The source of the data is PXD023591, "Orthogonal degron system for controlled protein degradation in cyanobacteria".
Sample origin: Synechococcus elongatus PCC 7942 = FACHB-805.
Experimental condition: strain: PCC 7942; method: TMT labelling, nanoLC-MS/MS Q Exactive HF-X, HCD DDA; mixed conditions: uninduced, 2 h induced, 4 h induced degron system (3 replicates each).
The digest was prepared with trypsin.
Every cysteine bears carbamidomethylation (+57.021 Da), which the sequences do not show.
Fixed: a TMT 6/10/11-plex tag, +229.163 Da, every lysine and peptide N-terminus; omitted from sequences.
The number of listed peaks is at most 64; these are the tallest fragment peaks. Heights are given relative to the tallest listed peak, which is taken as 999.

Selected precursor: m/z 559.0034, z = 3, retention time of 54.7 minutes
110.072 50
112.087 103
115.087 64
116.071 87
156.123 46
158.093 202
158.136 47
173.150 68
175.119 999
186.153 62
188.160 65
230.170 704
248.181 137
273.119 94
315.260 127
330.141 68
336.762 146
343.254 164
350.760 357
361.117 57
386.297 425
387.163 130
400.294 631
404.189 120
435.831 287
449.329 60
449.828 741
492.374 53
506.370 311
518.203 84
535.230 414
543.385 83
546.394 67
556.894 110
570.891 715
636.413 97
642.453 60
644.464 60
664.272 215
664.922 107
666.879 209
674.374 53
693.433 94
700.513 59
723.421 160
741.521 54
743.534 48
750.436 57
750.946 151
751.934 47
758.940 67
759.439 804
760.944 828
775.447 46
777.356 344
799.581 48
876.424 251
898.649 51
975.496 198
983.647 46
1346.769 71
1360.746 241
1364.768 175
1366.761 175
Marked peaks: 175.12 = y1 +R, 404.19 = y4 +GGD, 535.23 = y5 +M, 664.27 = y6 +E, 777.36 = y7 +I, 876.42 = y8 +V, 975.50 = y9 +V, 666.88 = y10++ +K, 343.25 = b1 +L, 700.51 = b2 +K, 350.76 = b2++, 799.58 = b3 +V, 400.29 = b3++, 898.65 = b4 +V, 449.83 = b4++, 506.37 = b5++ +I, 570.89 = b6++ +E, 636.41 = b7++ +M, 664.92 = b8++ +G, 693.43 = b9++ +G, 750.95 = b10++ +D, 158.09 = y1-NH3, 273.12 = y2-NH3, 330.14 = y3-NH3, 387.16 = y4-NH3, 518.20 = y5-NH3, 315.26 = a1, 361.12 = internal MGGD, 112.09 = imm R-NH3, 230.17 = whole tag
ID: LKVVIEMGGDR (99%)
Modifications: only the fixed ones
Precursor mass error: -1.2 ppm
Intensity explained: 62%
Backbone bonds with an ion: 10 of 10
Protein's organism: Synechococcus elongatus
Precursor neutral mass: 1673.988 Da